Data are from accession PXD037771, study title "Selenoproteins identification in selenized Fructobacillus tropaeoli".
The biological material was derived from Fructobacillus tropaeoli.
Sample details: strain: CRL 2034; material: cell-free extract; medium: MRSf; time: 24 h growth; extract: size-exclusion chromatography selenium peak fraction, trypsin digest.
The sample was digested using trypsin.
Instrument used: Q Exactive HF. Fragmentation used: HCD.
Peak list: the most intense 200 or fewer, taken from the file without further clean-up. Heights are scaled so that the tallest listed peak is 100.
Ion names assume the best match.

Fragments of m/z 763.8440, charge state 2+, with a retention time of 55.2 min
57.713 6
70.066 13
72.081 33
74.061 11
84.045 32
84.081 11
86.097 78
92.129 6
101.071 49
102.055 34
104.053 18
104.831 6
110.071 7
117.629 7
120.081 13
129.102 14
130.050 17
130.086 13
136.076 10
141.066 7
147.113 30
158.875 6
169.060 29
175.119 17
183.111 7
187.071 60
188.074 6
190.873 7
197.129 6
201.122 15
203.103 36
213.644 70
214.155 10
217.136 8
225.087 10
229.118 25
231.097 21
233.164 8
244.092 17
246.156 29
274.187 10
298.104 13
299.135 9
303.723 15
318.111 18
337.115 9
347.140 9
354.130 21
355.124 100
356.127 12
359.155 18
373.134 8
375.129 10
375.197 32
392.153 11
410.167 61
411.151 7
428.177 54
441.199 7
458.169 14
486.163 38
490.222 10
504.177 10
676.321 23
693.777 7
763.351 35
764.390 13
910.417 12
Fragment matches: 175.119 y1, 246.156 y2, 375.197 y3, 490.222 y4, 676.321 y6, 910.417 y8, 187.071 b2, 373.134 b4, 504.177 b5, 169.060 b2-H2O, 298.104 b3-H2O, 355.124 b4-H2O, 486.163 b5-H2O, 102.055 a1, 244.092 internal-GEG, 318.111 internal-EGM, 375.129 internal-GEGM, 72.081 imm. V, 84.045 imm. E-H2O, 86.097 imm. L/I, 104.053 imm. M, 120.081 imm. F, 188.074 b2 isotope, 356.127 b4-H2O isotope
Possible identities:
* EGEGMIFSSVDEAR (99%)
Modified residues: none
Molecular formula: C63H99N17O25S
Theoretical neutral mass: 1525.6719 Da
Bonds covered: 9 of 13
From protein: DNA-directed RNA polymerase subunit beta' (rpoC, A0A3F3H2A3)
Location: 511-524
Taxon: Fructobacillus tropaeoli
Observed mass: 1525.673 Da